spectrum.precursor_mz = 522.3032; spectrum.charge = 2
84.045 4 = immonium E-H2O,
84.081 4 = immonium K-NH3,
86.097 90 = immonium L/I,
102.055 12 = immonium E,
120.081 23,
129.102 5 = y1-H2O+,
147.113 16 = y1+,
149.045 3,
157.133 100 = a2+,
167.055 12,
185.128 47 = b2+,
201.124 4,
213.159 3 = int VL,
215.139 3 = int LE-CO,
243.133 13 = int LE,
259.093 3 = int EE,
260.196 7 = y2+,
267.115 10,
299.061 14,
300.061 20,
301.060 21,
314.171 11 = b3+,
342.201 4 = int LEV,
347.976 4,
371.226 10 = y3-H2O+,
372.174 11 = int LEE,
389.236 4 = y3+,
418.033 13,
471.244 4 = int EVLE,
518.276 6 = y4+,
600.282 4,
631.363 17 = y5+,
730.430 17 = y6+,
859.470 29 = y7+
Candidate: ALEVLEEIK
Estimated confidence: 99%
Theoretical neutral mass: 1042.5910 Da | Mass error: +0.8 ppm | Backbone bonds with an ion: 7 of 8 | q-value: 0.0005 | Taxon: Xenopus laevis

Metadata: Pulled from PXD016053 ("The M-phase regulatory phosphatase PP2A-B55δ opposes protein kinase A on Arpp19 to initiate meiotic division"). The analysed material came from Xenopus laevis. Proteolysis: trypsin. Run on Q Exactive Plus.